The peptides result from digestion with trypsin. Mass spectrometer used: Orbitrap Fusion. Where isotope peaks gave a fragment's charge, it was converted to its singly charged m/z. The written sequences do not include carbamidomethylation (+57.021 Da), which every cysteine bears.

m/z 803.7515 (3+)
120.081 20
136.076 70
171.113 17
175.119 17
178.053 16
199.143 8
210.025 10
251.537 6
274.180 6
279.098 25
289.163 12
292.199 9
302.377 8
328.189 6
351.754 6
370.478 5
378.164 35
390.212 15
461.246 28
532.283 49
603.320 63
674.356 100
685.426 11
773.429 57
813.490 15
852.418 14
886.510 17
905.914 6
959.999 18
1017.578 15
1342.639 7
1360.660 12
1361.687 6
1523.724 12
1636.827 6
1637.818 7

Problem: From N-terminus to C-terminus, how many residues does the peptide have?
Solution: Its length is 23 residues.

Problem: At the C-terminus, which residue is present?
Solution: It is arginine (R).

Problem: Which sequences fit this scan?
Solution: YDVLPDRIETGTYLVAAAATGGR
How sure: confident, 99%

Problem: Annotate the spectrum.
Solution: 136.076 = Y immonium, 171.113 = internal VA, 175.119 = y1+, 279.098 = b2+, 289.163 = y3+, 378.164 = b3+, 390.212 = y4+, 461.246 = y5+, 532.283 = y6+, 603.320 = y7+, 674.356 = y8+, 773.429 = y9+, 886.510 = y10+, 959.999 = y19++, 1342.639 = b12-H2O+, 1360.660 = b12+, 1523.724 = b13+, 1636.827 = b14+, 1637.818 = b14+ iso1

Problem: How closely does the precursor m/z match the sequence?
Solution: Referenced to the computed m/z of 803.7518, the error is -0.4 ppm.

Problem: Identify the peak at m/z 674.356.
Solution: For m/z 674.356, the assignment is y8+: the last 8 residues (AAAATGGR), charge 1+.

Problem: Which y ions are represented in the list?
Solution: y1, y3, y4, y5, y6, y7, y8, y9, y10 and y19.

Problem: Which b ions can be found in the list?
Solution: b2, b3, b12, b13 and b14.